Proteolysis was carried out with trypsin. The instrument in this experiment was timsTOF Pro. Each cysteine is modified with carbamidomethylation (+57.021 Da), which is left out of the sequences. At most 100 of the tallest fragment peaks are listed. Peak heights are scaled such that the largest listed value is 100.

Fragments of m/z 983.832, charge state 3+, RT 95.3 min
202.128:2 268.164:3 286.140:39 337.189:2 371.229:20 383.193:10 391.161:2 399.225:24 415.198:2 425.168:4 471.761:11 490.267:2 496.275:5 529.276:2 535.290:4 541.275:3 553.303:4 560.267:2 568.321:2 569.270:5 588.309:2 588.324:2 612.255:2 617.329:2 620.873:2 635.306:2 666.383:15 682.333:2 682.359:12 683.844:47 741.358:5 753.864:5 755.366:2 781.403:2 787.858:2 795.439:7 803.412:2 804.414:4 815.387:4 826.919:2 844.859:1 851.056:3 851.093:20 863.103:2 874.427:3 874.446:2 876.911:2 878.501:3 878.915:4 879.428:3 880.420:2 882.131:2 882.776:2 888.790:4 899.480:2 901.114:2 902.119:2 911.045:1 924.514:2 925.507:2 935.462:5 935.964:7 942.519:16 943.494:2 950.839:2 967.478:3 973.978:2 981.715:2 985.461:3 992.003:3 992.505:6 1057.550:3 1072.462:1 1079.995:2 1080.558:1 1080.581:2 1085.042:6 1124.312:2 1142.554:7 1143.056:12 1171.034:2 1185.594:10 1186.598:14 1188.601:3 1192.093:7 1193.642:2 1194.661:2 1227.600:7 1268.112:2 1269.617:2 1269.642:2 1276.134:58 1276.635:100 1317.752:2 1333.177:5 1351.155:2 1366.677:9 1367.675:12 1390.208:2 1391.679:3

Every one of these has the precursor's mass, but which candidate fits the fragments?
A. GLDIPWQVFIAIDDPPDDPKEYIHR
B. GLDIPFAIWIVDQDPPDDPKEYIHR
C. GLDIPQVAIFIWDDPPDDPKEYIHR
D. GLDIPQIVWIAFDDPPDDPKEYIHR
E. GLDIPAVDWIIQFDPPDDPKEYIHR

E, that is, GLDIPAVDWIIQFDPPDDPKEYIHR. Matches (b and y ions) = 17 for A, 16 for B, 16 for C, 16 for D and 27 for E.

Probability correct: 0.99
Peaks accounted for: 588.324 = y4, 942.519 = y7, 471.761 = y7^2, 1057.550 = y8, 529.276 = y8^2, 1269.617 = y10, 635.306 = y10^2, 1366.677 = y11, 683.844 = y11^2, 741.358 = y12^2, 878.915 = y14^2, 935.462 = y15^2, 992.003 = y16^2, 1085.042 = y17^2, 1142.554 = y18^2, 1192.093 = y19^2, 1227.600 = y20^2, 1276.134 = y21^2, 888.790 = y22^3, 1390.208 = y23^2, 286.140 = b3, 399.225 = b4, 496.275 = b5, 666.383 = b7, 781.403 = b8, 967.478 = b9, 1080.581 = b10, 1193.642 = b11, 924.514 = y7-18, 925.507 = y7-17, 371.229 = a4, 268.164 = int PAV, 383.193 = int PAVD, 391.161 = int QFD, 415.198 = int DWI, 425.168 = int DPPD, 569.270 = int PAVDW, 682.359 = int PAVDWI, 935.964 = y15^2+i, 992.505 = y16^2+i, 1143.056 = y18^2+i, 1276.635 = y21^2+i, 1367.675 = y11+i